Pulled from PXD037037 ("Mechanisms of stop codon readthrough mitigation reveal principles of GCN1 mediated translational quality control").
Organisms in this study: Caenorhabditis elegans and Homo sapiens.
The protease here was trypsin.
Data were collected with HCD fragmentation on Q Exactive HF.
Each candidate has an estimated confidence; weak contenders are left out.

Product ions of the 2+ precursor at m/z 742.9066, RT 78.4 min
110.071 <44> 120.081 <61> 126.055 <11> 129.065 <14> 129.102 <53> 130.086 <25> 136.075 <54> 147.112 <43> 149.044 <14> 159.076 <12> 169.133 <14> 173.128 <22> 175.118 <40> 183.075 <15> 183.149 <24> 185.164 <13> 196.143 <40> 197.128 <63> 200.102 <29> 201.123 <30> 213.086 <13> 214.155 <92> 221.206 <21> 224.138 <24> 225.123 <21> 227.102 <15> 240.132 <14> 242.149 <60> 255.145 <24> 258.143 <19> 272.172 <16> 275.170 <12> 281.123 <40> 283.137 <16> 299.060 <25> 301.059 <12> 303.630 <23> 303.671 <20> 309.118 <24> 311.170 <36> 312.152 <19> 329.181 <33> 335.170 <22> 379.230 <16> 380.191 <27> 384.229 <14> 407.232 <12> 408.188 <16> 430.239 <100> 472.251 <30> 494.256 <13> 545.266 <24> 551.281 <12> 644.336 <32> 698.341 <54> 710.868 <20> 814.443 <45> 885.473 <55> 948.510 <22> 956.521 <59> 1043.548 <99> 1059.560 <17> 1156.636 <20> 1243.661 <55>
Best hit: QLSLSAAAVVDSAPR
Est. probability: 99%
Calculated mass: 1483.7995 Da
Error: -0.5 ppm
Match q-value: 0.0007
Protein's organism: Homo sapiens
Measured neutral mass: 1483.799 Da
Identified fragments:
159.08,internal SA
173.13,internal LS-CO
175.12,y1
201.12,internal LS
214.16,a2
224.14,b2-H2O
225.12,b2-NH3
242.15,b2
255.15,y2-NH3
272.17,y2
311.17,b3-H2O
312.15,b3-NH3
329.18,b3
430.24,y4
545.27,y5
644.34,y6
814.44,y8
885.47,y9
956.52,y10
1043.55,y11
1156.64,y12
1243.66,y13